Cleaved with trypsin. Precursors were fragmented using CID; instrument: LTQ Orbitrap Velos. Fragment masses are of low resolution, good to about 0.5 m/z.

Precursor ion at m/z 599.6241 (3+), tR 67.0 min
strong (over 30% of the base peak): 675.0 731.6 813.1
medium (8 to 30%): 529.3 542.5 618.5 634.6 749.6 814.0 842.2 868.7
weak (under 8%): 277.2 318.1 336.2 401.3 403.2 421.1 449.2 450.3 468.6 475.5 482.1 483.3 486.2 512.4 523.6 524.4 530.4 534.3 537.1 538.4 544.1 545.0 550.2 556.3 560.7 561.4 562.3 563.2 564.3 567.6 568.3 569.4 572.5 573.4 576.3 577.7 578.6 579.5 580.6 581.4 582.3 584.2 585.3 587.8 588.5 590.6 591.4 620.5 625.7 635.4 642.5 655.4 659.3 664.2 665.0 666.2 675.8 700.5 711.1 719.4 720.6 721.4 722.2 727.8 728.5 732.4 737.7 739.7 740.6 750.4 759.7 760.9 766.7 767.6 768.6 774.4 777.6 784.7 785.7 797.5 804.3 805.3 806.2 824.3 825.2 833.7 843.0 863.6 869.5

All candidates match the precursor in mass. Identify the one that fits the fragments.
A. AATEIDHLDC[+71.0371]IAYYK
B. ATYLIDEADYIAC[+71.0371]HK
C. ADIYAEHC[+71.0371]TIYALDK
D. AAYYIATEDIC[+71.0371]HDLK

ATYLIDEADYIAC[+71.0371]HK, option B.

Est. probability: 0.99
Matched peaks: 318.1 b3-H2O, 336.2 b3, 449.2 b4, 450.3 b4 isotope, 529.3 y4, 530.4 y4 isotope, 542.5 y13+++, 562.3 b5, 563.2 b5 isotope, 618.5 y10++, 634.6 b11++, 675.0 y11++, 731.6 y12++, 813.1 y13++, 863.6 y14++